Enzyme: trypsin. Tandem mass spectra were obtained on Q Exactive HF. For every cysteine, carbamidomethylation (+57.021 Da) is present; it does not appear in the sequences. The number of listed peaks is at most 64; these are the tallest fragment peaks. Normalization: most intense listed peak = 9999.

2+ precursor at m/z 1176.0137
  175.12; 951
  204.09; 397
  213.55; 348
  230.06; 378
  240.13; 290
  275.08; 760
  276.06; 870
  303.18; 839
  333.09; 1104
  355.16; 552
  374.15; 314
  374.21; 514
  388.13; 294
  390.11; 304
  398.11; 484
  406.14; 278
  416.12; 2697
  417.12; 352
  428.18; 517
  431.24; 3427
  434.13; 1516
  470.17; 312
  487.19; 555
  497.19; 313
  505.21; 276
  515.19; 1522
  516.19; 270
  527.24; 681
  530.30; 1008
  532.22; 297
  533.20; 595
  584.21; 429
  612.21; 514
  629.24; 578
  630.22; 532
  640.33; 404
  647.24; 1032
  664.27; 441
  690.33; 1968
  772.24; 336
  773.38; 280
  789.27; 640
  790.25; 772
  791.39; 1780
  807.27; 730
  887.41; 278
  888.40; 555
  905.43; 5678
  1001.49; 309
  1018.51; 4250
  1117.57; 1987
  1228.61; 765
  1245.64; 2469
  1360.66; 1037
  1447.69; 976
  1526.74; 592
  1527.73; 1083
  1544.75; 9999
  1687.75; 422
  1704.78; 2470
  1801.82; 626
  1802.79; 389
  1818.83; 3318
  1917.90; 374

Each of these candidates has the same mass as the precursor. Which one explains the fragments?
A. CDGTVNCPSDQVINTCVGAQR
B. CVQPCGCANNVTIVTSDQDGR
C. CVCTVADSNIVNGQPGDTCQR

Pick A, CDGTVNCPSDQVINTCVGAQR.

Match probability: 99%
Annotation: y1 = 175.12 | int. NC = 275.08 | b2 = 276.06 | y2 = 303.18 | b3 = 333.09 | int. VNC = 374.15 | y3 = 374.21 | a4 = 406.14 | b4-H2O = 416.12 | int. PSDQ = 428.18 | y4 = 431.24 | b4 = 434.13 | a5 = 505.21 | b5-H2O = 515.19 | int. PSDQV = 527.24 | y5 = 530.30 | b5 = 533.20 | b6-H2O = 629.24 | b6-NH3 = 630.22 | int. PSDQVI = 640.33 | b6 = 647.24 | y6 = 690.33 | b7-H2O = 789.27 | b7-NH3 = 790.25 | y7 = 791.39 | b7 = 807.27 | y8-H2O = 887.41 | y8-NH3 = 888.40 | y8 = 905.43 | y9-NH3 = 1001.49 | y9 = 1018.51 | y10 = 1117.57 | y11-NH3 = 1228.61 | y11 = 1245.64 | y12 = 1360.66 | y13 = 1447.69 | y14-H2O = 1526.74 | y14-NH3 = 1527.73 | y14 = 1544.75 | y15-NH3 = 1687.75 | y15 = 1704.78 | y16 = 1818.83 | y17 = 1917.90